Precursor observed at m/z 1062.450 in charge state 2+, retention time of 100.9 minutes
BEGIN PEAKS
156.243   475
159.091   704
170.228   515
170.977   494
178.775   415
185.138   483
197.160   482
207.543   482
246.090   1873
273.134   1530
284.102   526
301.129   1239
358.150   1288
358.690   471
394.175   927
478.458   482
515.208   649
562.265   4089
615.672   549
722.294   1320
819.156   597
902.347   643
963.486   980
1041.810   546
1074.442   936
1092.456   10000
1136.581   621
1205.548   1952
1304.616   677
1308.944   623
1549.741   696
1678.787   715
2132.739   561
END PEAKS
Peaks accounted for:
* 159.091 = imm W
* 273.134 = a2
* 284.102 = b2-NH3
* 301.129 = b2
* 358.150 = b3
* 394.175 = y3
* 515.208 = WC(cam)PA internal
* 562.265 = y5
* 722.294 = y6
* 902.347 = b8-NH3
* 1074.442 = y9-H2O
* 1092.456 = y9
* 1205.548 = y10
* 1304.616 = y11
Candidates, best first:
1. NWGC(cam)SNTVIPSWC(cam)PASC(cam)K (prob. 0.90)
Elemental formula: C90H134N26O28S3; Backbone bonds with an ion: 8 of 17; Protein: Cysteine rich secretory protein 3 (CRISP3, A0A671VSM2); Position in protein: 228-245; Taxon: Sparus aurata; Precursor neutral mass: 2122.885 Da

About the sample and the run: Biological source: Sparus aurata. Gilthead seabream were exposed to mild and more intense levels of different stressors (overcrowding, repeated net-handling, hypoxia) in triplicate tanks, with four fish per tank sampled. Skin mucus proteomes were profiled by shotgun proteomics to find minimally invasive stress biomarkers and stress-related pathway changes. Sample conditions: material: skin mucus; treatment: hypoxia. Protease used: trypsin. Spectra from Q Exactive.